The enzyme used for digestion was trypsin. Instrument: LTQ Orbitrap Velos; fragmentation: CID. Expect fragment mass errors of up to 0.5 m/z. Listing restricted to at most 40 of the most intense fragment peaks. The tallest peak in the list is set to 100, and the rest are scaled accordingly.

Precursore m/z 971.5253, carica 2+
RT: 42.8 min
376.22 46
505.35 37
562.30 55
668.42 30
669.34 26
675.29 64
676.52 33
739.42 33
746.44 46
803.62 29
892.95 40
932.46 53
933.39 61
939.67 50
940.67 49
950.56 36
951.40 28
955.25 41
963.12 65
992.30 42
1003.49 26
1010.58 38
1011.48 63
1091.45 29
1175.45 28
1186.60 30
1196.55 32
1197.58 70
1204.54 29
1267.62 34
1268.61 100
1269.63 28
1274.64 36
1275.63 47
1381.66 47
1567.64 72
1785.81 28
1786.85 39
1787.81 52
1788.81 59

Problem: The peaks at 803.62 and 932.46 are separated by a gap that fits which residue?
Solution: Peak-to-peak difference 128.84; matches glutamate (E), residue mass 129.04.

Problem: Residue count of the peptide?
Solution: Peptide length = 15 residues.

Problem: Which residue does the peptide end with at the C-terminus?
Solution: Lysine (K).

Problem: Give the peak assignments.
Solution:
376.22 → y1 +K(tmt)
505.35 → y2 +E
668.42 → y3 +Y
739.42 → y4 +A
939.67 → y6 +SL
1010.58 → y7 +A
1196.55 → y9 +GE
1267.62 → y10 +A
562.30 → b4
675.29 → b5 +I
746.44 → b6 +A
803.62 → b7 +G
932.46 → b8 +E
1003.49 → b9 +A
1274.64 → b12 +SLA

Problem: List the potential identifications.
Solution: (tmt)-GSGMIAGEASLAYEK(tmt) 99%

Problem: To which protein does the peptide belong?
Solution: Acetyl-CoA carboxylase 2 (Acacb, E9Q4Z2), residues 1900 to 1914.